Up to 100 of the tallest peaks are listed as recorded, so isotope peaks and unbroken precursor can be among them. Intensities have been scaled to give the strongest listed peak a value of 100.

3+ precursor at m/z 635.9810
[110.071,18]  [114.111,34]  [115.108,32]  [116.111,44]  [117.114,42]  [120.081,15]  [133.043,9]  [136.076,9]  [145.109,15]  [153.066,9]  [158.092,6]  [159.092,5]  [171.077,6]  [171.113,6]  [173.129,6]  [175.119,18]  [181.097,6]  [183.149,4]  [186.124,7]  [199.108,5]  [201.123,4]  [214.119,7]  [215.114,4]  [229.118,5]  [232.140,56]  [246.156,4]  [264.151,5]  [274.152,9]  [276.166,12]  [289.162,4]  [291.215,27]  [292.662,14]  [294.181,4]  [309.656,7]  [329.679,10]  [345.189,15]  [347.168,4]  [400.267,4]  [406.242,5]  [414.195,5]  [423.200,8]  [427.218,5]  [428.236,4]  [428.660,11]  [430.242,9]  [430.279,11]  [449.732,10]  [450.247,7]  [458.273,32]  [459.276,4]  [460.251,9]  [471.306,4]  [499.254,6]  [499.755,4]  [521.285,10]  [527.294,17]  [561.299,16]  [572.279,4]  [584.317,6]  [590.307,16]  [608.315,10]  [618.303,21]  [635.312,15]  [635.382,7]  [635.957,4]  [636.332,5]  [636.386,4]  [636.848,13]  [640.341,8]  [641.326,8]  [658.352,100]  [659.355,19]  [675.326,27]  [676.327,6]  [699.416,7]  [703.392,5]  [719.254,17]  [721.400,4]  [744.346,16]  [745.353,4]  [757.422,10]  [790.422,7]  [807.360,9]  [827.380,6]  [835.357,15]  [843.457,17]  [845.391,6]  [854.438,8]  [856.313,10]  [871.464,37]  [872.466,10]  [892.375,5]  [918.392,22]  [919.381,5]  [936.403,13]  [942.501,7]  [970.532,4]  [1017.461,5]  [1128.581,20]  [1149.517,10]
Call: (itraq4)-EALC(cam)GC(cam)TVNVPTLDGR (0.99)
Theoretical neutral mass: 1904.9206 Da
Explained intensity: 63%
Bond coverage: 15 of 15
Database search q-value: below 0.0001
Protein's organism: Mus musculus
Explained peaks:
m/z 114.11: reporter
m/z 115.11: reporter
m/z 116.11: reporter
m/z 117.11: reporter
m/z 133.04: C(cam) immonium
m/z 145.11: tag ion
m/z 158.09: y1-NH3
m/z 171.11: internal PT-CO
m/z 173.13: internal TV-CO
m/z 175.12: y1
m/z 181.10: internal PT-H2O
m/z 186.12: internal VN-CO
m/z 199.11: internal PT
m/z 201.12: internal TV
m/z 214.12: internal VN
m/z 215.11: y2-NH3
m/z 229.12: internal LD
m/z 232.14: y2
m/z 246.16: a1
m/z 274.15: b1
m/z 329.68: y6^2+
m/z 345.19: b2
m/z 347.17: y3
m/z 427.22: internal PTLD
m/z 430.28: a3
m/z 458.27: b3
m/z 459.28: b3 13C
m/z 460.25: y4
m/z 561.30: y5
m/z 590.31: a4
m/z 618.30: b4
m/z 640.34: y6-H2O
m/z 641.33: y6-NH3
m/z 658.35: y6
m/z 659.36: y6 13C
m/z 675.33: b5
m/z 676.33: b5 13C
m/z 757.42: y7
m/z 807.36: a6
m/z 835.36: b6
m/z 854.44: y8-NH3
m/z 871.46: y8
m/z 872.47: y8 13C
m/z 918.39: b7-H2O
m/z 936.40: b7
m/z 970.53: y9
m/z 1017.46: b8-H2O
m/z 1149.52: b9

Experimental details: This sample is of Mus musculus origin. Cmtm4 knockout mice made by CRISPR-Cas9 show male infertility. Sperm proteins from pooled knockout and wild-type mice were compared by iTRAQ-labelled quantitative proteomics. Sample details: material: sperm; itraq mix: Cmtm4 knockout and wild type. Proteins were subjected to digestion with trypsin. Spectra from Q Exactive.